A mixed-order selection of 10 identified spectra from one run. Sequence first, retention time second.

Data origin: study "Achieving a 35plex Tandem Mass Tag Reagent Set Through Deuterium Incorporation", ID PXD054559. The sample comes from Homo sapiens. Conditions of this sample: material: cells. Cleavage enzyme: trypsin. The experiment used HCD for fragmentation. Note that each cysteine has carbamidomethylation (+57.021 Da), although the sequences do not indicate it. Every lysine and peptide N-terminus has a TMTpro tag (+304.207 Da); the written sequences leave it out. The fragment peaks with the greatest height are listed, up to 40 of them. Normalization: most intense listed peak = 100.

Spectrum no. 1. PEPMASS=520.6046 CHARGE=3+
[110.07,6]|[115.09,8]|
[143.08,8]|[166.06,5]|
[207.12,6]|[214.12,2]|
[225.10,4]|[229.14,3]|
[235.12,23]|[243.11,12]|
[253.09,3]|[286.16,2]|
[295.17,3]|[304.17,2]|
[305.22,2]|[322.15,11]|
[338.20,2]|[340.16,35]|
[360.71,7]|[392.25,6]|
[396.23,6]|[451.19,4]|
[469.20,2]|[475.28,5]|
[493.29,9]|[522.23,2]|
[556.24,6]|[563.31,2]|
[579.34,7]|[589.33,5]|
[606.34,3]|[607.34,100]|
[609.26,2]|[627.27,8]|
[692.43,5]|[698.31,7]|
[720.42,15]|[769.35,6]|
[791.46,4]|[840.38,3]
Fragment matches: imm(H) 110.07, AA-CO internal 115.09, AA internal 143.08, PH-CO internal 207.12, AAA internal 214.12, y2-H2O+ 225.10, PH internal 235.12, y2+ 243.11, whole tag 305.22, y3-H2O+ 322.15, y3+ 340.16, b1+ 392.25, y4-H2O+ 451.19, y4+ 469.20, b2-H2O+ 475.28, b2+ 493.29, y5+ 556.24, a3+ 579.34, b3-H2O+ 589.33, b3+ 607.34, y6-H2O+ 609.26, y6+ 627.27, a4+ 692.43, y7+ 698.31, b4+ 720.42, y8+ 769.35, b5+ 791.46, y9+ 840.38
Peptide call: STNIAAAASEPHS [0.99]
RT: 18.2 min

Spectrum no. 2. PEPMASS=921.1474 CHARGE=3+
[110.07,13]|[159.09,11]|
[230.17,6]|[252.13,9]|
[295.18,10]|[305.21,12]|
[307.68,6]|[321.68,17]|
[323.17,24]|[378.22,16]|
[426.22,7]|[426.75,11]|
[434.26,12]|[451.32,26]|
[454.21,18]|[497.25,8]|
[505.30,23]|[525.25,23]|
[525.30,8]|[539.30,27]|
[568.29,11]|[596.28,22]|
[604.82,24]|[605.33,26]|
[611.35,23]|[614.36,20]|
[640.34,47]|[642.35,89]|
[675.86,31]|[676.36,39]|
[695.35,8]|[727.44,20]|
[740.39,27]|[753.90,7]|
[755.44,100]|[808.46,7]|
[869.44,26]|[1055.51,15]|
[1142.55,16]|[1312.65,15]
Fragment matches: imm(H) 110.07, imm(W) 159.09, PPG internal 252.13, whole tag 305.21, b3++ 321.68, PPGA internal 323.17, b4++ 378.22, y4-H2O++ 426.22, b5++ 426.75, b1+ 434.26, y1+ 451.32, PPGAM internal 454.21, b2+ 505.30, PPGAMA internal 525.25, b8++ 539.30, b9++ 604.82, b9++ isotope 605.33, y2+ 611.35, a3+ 614.36, b10++ 640.34, b3+ 642.35, b11++ 675.86, b11++ isotope 676.36, a4+ 727.44, y3+ 740.39, b13++ 753.90, b4+ 755.44, y4+ 869.44, y5+ 1055.51, y6+ 1142.55, y8+ 1312.65
Peptide call: EAHLPPGAMAAVGLSWEECK [0.99]
RT: 73.5 min

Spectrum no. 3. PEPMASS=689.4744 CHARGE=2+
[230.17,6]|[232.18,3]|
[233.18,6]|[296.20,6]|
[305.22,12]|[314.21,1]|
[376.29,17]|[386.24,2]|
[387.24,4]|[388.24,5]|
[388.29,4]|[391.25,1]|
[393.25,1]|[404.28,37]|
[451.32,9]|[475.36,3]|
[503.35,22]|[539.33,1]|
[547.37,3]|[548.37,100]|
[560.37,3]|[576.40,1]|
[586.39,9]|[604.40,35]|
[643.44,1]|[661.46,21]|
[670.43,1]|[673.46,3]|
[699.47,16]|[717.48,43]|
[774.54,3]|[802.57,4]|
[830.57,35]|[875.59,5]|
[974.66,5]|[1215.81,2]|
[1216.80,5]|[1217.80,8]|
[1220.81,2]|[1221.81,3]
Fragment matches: VTI-H2O internal 296.20, whole tag 305.22, VTI internal 314.21, a1+ 376.29, b1+ 404.28, y1+ 451.32, a2+ 475.36, b2+ 503.35, y2+ 548.37, a3+ 576.40, b3-H2O+ 586.39, b3+ 604.40, y3-H2O+ 643.44, y3+ 661.46, b4-H2O+ 699.47, b4+ 717.48, y4+ 774.54, a5+ 802.57, b5+ 830.57, y5+ 875.59, y6+ 974.66
Peptide call: VVTIIPK [0.90]
RT: 61.2 min

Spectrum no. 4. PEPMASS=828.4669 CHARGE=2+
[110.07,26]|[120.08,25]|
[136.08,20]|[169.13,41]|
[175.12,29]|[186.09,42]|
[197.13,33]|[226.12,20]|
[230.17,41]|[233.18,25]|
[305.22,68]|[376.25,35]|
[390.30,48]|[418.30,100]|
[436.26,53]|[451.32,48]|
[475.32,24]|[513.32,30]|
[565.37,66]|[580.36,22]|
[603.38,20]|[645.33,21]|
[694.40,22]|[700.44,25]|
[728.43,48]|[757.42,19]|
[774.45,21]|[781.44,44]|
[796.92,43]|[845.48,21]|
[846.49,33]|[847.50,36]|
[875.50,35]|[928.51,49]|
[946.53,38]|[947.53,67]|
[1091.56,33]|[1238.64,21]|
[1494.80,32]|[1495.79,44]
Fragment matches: imm(F) 120.08, imm(Y) 136.08, whole tag 305.22, a1+ 390.30, b1+ 418.30, y1+ 451.32, b2+ 565.37, y2+ 580.36, y3+ 694.40, a3+ 700.44, b3+ 728.43, y4+ 781.44, b4+ 875.50, y5+ 928.51, y6+ 1091.56, y7+ 1238.64
Peptide call: LFYFSNEK [0.99]
RT: 69.7 min

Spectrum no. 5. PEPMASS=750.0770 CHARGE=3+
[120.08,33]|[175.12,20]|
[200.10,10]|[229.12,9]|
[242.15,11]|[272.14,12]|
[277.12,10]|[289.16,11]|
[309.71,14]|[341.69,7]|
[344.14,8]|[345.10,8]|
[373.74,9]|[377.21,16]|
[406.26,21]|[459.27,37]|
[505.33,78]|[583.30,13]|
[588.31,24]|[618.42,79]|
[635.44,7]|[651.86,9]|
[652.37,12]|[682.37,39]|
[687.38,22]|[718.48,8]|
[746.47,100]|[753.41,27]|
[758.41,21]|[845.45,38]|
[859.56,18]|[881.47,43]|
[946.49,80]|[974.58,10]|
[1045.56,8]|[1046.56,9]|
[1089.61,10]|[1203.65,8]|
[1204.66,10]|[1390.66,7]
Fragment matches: y1+ 175.12, ID internal 229.12, LQ internal 242.15, y2-NH3+ 272.14, y2+ 289.16, IDD internal 344.14, DDN internal 345.10, b1+ 406.26, y4+ 459.27, b2+ 505.33, y5+ 588.31, b3+ 618.42, y6+ 687.38, a4+ 718.48, b4+ 746.47, y7+ 758.41, y8+ 845.45, b5+ 859.56, y9+ 946.49, b6+ 974.58, y10+ 1045.56, y10+ isotope 1046.56, b7+ 1089.61, b8+ 1203.65, b8+ isotope 1204.66
Peptide call: TVLQIDDNVTSAVEGINR [0.99]
RT: 77.0 min

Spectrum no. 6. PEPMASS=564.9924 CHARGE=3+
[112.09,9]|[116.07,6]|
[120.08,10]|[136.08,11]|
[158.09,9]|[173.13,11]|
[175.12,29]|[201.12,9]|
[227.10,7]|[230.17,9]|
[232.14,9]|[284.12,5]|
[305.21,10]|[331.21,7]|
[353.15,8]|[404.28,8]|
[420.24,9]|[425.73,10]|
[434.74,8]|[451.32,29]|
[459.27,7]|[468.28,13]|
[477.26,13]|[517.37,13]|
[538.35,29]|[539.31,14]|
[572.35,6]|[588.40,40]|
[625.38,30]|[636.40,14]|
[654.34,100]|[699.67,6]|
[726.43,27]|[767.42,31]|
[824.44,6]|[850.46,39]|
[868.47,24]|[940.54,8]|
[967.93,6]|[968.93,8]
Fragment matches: imm(Y) 136.08, TV-CO internal 173.13, TV internal 201.12, whole tag 305.21, y1+ 451.32, b1+ 468.28, y2+ 538.35, b2+ 539.31, y3+ 625.38, b3+ 654.34, y4+ 726.43, b4+ 767.42, b5-H2O+ 850.46, b5+ 868.47
Peptide call: YADITVTSSK [0.99]
RT: 39.8 min

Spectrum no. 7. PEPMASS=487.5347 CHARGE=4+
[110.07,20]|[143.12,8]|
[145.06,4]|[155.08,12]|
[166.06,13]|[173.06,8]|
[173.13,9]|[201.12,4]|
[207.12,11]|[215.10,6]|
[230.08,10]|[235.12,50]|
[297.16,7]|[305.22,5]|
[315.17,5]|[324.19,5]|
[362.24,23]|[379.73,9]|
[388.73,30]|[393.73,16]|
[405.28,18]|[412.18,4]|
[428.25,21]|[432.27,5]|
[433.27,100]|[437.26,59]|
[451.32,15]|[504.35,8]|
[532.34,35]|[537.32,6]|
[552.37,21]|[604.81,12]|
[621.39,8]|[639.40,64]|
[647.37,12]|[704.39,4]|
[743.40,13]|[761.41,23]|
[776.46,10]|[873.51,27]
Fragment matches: imm(H) 110.07, DG-CO internal 145.06, DG internal 173.06, LS-CO internal 173.13, LS internal 201.12, PH-CO internal 207.12, VD internal 215.10, DGG internal 230.08, PH internal 235.12, whole tag 305.22, GGLS internal 315.17, b1+ 362.24, y4-H2O++ 379.73, y4++ 388.73, a2+ 405.28, y5-H2O++ 428.25, b2+ 433.27, y5++ 437.26, y1+ 451.32, a3+ 504.35, b3+ 532.34, y7++ 537.32, y2+ 552.37, y3-H2O+ 621.39, y3+ 639.40, b4+ 647.37, b5+ 704.39, b6-H2O+ 743.40, b6+ 761.41, y4+ 776.46, y5+ 873.51
Peptide call: GAVDGGLSIPHSTK [0.99]
RT: 36.6 min

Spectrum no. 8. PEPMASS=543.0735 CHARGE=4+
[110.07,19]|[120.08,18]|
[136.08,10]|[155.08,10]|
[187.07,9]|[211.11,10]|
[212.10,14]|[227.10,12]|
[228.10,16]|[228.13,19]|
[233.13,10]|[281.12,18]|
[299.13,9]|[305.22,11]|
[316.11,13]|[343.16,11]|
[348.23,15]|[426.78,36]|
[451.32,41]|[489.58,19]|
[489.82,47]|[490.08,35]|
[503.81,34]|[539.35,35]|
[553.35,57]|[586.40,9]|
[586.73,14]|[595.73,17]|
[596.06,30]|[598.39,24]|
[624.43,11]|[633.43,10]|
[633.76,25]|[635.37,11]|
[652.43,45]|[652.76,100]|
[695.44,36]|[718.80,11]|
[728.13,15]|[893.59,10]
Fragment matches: imm(F) 120.08, PNS-H2O internal 281.12, PNS internal 299.13, whole tag 305.22, y3++ 348.23, b2++ 426.78, y1+ 451.32, b4++ 503.81, b5++ 553.35, y2+ 598.39, y3+ 695.44
Peptide call: KDPGVPNSAPFK [0.90]
RT: 40.8 min

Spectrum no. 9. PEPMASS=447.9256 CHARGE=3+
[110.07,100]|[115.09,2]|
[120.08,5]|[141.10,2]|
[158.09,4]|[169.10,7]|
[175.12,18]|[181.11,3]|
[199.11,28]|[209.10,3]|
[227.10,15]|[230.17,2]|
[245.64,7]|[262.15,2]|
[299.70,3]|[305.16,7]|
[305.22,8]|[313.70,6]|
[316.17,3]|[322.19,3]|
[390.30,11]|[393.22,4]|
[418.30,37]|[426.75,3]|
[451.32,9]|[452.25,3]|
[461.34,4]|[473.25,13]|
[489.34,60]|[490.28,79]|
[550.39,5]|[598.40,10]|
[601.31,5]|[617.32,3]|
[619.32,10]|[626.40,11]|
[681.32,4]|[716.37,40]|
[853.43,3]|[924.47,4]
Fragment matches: imm(H) 110.07, imm(F) 120.08, PA-CO internal 141.10, y1-NH3+ 158.09, PA internal 169.10, y1+ 175.12, AH-CO internal 181.11, PE-CO internal 199.11, AH internal 209.10, PE internal 227.10, y4++ 245.64, y2-NH3+ 305.16, whole tag 305.22, b3++ 313.70, PAF internal 316.17, y2+ 322.19, a1+ 390.30, y3+ 393.22, b1+ 418.30, b5++ 426.75, a2+ 461.34, y4-NH3+ 473.25, b2+ 489.34, y4+ 490.28, a3+ 598.40, y5-H2O+ 601.31, y5+ 619.32, b3+ 626.40, y6+ 716.37, y7+ 853.43, y8+ 924.47
Peptide call: IAHPEPAFR [0.99]
RT: 22.6 min

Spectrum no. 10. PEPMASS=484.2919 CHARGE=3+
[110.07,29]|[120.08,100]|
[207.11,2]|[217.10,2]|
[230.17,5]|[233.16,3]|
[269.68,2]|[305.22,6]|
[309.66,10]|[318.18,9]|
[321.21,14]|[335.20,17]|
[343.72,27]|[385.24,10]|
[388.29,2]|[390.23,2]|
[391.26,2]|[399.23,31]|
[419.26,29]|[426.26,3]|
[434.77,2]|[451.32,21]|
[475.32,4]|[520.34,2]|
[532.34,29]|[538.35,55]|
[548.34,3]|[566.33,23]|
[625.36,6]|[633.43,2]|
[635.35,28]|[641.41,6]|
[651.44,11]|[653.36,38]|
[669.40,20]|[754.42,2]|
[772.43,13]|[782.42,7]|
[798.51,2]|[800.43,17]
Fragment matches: imm(F) 120.08, y2++ 269.68, whole tag 305.22, a1+ 391.26, b1+ 419.26, y1+ 451.32, y2-H2O+ 520.34, y2+ 538.35, b2+ 566.33, a3+ 625.36, y3-H2O+ 633.43, b3-H2O+ 635.35, y3+ 651.44, b3+ 653.36, a4+ 772.43, b4-H2O+ 782.42, y4+ 798.51, b4+ 800.43
Peptide call: NFSFLSK [0.99]
RT: 62.9 min